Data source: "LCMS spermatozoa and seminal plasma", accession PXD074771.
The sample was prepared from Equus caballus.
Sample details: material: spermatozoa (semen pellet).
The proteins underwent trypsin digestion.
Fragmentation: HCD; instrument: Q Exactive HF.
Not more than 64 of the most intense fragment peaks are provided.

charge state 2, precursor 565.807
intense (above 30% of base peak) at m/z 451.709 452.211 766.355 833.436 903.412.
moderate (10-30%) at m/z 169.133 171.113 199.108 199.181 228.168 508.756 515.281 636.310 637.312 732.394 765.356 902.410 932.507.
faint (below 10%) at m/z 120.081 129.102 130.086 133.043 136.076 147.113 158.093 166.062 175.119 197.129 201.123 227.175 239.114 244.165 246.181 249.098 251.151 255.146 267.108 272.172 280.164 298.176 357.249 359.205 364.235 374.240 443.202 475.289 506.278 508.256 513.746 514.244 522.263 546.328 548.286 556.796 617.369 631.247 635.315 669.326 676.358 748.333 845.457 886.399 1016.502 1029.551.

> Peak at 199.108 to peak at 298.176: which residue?
The peaks are 99.068 apart, matching valine (V) with residue mass 99.068.

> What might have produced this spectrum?
TPVTDAATGAVK
Probability: 0.99

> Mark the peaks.
y9 (833.436); y11++ (515.281); y10 (932.507); b2 (199.108); y8 (732.394); a2 (171.113); b3 (298.176); y1 (147.113); y7 (617.369); y11-H2O++ (506.278); y6 (546.328); precursor-H2O++ (556.796); y1-H2O (129.102); y5 (475.289); y1-NH3 (130.086); y4 (374.240); y11 (1029.551); b3-H2O (280.164); b5 (514.244); y2 (246.181)

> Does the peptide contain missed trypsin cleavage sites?
None were missed.